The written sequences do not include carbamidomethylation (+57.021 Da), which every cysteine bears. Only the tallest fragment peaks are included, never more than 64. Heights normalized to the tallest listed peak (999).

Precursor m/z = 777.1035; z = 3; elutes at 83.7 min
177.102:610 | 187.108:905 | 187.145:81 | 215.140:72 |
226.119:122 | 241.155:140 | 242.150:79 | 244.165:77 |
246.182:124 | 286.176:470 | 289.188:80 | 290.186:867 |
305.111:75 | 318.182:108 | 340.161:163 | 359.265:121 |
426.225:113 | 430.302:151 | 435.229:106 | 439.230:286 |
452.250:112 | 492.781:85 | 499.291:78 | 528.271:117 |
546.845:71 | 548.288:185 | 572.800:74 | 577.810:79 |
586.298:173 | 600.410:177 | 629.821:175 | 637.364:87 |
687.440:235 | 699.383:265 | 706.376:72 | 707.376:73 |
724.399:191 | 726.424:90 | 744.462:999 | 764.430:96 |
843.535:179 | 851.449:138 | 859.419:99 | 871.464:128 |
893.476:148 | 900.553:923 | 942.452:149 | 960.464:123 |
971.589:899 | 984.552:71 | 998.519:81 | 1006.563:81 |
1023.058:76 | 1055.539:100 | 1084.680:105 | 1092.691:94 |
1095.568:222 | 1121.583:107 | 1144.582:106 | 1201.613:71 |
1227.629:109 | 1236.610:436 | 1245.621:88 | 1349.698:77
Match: SVVPQNVFLCTIAGVGSGLALVK
Estimated confidence: confident, 99%
Formula: C105H177N27O30S
Precursor mass error: +0.5 ppm
Explained intensity: 57%
Bond coverage: 16 of 22
Source protein: Uncharacterized protein (PSYICH_LOCUS12095, A0A9P0D055)
Location: 114-136
Observed mass: 2328.289 Da
Stretches of unproven order: S1-V2, P4-V7, G18-L19, V22-K23
Peak labels: b2+ (187.108); internal TI-CO (187.145); internal TI (215.140); internal PQ (226.119); internal IAG (242.150); y2+ (246.182); b3+ (286.176); internal PQN (340.161); y3+ (359.265); y4+ (430.302); internal VPQN (439.230); internal PQNVF (586.298); y6+ (600.410); y7+ (687.440); internal PQNVFL (699.383); b7-NH3+ (707.376); b7+ (724.399); y8+ (744.462); y9+ (843.535); b8+ (871.464); y10+ (900.553); y11+ (971.589); b9+ (984.552); y12+ (1084.680); b10+ (1144.582); b11-H2O+ (1227.629); b11+ (1245.621)

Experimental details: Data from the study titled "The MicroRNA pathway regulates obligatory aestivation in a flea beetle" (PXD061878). This sample is of Psylliodes chrysocephalus origin. Sample conditions: material: whole body, adult females (pool of 4). Digested with trypsin. MS2 spectra: HCD, acquired on Q Exactive.